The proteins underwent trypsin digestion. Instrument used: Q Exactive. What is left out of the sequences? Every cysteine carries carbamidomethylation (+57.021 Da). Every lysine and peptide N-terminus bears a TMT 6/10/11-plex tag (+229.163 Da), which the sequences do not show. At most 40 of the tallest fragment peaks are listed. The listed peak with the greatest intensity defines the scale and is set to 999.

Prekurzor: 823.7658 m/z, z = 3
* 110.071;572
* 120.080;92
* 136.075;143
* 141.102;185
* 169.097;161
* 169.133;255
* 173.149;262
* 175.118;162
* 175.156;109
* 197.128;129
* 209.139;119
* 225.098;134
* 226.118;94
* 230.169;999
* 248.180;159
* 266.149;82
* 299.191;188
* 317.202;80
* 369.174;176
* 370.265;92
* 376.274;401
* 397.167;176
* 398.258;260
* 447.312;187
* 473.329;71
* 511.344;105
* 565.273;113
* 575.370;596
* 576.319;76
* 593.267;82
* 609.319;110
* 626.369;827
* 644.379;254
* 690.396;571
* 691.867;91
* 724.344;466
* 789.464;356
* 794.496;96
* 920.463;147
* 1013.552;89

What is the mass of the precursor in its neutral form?
2468.276 Da; that is (m/z − 1.00728) times 3.

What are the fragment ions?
{"y1+ +K": 376.274, "y2+ +A": 447.312, "y4+ +GA": 575.370, "y5+ +D": 690.396, "y6+ +V": 789.464, "y8+ +SH": 1013.552, "b1+ +S[Phospho]": 397.167, "b3+ +VI": 609.319, "b4+ +D": 724.344, "b6+ +PV": 920.463, "b2-H3PO4+": 398.258, "b3-H3PO4+": 511.344, "b4-H3PO4+": 626.369, "a1+": 369.174, "PA-CO internal": 141.102, "PA internal": 169.097, "PV-CO internal": 169.133, "PV internal": 197.128, "SH internal": 225.098, "PAP internal": 266.149, "PVGDSH internal": 593.267, "H immonium": 110.071, "intact tag": 230.169}

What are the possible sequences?
1. S[Phospho]VIDPVPAPVGDSHVDGAAK 99%

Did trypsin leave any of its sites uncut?
The peptide contains none.

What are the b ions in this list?
b1, b3, b4 and b6.

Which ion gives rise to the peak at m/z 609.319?
The annotation at m/z 609.319 is b3+, which stands for the first 3 residues (SVI), charge 1+.